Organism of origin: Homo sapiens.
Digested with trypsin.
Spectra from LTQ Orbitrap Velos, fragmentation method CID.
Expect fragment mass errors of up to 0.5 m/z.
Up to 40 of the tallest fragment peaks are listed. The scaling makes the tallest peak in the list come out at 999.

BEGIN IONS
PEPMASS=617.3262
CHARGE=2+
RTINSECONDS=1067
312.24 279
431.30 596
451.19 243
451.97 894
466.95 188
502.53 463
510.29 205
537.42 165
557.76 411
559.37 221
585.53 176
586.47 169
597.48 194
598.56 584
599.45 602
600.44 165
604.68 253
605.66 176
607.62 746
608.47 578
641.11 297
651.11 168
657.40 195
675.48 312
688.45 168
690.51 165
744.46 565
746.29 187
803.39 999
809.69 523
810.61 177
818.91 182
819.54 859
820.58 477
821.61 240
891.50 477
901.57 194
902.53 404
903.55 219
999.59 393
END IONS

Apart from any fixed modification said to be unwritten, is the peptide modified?
No modification to report.

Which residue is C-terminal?
Residue: threonine (T).

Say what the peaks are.
mz,ion
803.39,b9
431.30,y4
744.46,y8
891.50,y9
999.59,b11
675.48,b8
559.37,y5
657.40,b8-H2O

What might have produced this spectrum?
AASIFGGAKPVDT (0.99)

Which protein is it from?
Eukaryotic translation initiation factor 4B (EIF4B, P23588), residues 357 to 369.

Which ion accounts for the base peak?
The identity of the m/z 803.39 peak is b9: the first 9 residues (AASIFGGAK), charge 1+.

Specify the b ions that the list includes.
b8, b9 and b11.

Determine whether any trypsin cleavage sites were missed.
Zero missed sites.